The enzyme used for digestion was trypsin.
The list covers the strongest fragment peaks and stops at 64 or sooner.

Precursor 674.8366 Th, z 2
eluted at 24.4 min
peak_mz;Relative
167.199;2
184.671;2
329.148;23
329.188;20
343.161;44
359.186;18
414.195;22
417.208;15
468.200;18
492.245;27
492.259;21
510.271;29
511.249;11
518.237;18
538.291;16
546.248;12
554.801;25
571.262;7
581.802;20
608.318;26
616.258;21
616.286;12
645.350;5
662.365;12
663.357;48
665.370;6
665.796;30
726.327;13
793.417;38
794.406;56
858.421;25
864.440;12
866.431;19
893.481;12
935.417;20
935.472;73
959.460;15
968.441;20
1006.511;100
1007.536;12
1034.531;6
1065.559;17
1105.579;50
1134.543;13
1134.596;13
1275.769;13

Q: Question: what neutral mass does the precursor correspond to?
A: 1347.659 Da, from (m/z − 1.00728) × 2.

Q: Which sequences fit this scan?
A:
1. DQVAAAMGIYGPR	confident

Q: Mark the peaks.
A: 329.19: y3+; 343.16: b3+; 414.20: b4+; 468.20: b5-NH3+; 492.26: y4+; 662.37: y6+; 726.33: b8-H2O+; 793.42: y7+; 864.44: y8+; 935.47: y9+; 1006.51: y10+; 1105.58: y11+

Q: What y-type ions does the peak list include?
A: y3, y4, y6, y7, y8, y9, y10 and y11.

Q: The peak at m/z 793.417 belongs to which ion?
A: That's y7+ at m/z 793.417, in other words the last 7 residues (MGIYGPR), charge 1+.

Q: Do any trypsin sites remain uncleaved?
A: No site was missed.

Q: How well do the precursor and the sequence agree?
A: Theoretical m/z 674.8375; mass error -1.4 ppm.